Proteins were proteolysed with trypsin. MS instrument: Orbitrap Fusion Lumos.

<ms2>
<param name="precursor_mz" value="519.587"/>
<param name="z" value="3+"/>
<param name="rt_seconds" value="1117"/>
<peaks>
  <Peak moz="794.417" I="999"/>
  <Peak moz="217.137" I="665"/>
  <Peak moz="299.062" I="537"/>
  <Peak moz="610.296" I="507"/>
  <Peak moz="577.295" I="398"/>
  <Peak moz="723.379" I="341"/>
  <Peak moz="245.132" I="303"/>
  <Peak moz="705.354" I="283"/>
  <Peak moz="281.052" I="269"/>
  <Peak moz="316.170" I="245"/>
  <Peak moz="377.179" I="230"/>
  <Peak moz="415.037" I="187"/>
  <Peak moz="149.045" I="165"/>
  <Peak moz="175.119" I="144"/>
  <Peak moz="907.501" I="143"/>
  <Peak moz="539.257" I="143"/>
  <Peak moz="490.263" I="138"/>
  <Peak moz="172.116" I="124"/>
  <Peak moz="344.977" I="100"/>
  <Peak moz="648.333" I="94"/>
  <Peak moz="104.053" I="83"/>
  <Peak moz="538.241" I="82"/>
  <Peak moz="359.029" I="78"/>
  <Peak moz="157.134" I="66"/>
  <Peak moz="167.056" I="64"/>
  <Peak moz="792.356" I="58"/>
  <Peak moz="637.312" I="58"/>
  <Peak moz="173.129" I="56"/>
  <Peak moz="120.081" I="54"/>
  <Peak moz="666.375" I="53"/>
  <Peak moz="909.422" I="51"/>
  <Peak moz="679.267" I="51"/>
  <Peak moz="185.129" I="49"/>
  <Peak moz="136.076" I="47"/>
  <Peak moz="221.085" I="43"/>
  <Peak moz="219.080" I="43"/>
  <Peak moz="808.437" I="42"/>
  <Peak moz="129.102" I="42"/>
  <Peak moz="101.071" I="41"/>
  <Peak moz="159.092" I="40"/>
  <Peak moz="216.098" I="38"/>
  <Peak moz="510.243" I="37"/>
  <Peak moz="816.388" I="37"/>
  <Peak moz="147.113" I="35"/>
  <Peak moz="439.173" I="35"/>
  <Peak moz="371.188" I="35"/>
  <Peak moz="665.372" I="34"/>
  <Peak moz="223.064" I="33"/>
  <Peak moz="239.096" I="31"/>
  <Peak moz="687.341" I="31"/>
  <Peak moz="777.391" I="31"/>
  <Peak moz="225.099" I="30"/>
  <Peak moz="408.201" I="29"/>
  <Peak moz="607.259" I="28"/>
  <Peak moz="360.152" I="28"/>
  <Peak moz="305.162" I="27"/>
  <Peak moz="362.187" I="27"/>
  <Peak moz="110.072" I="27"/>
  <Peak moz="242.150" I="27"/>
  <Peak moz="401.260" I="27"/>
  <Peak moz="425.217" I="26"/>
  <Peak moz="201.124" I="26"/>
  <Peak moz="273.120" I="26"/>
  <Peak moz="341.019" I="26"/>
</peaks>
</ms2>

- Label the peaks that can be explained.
  175.12 is y1 +R; 377.18 is y3 +SD; 490.26 is y4 +L; 577.30 is y5 +S; 648.33 is y6 +A; 705.35 is y7 +G; 538.24 is b4; 637.31 is b5 +V; 909.42 is b8 +SQG; 273.12 is y2-NH3; 360.15 is y3-NH3; 687.34 is y7-H2O; 816.39 is y8-NH3; 408.20 is y8-H2O++; 510.24 is a4; 216.10 is GAS internal; 439.17 is N[+0.9840]HW internal; 101.07 is Imm-Q; 110.07 is Imm-H; 159.09 is Imm-W

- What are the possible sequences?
  VN[+0.9840]HWVSQGASLSDR
Confidence: 95%

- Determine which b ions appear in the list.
  b4, b5 and b8.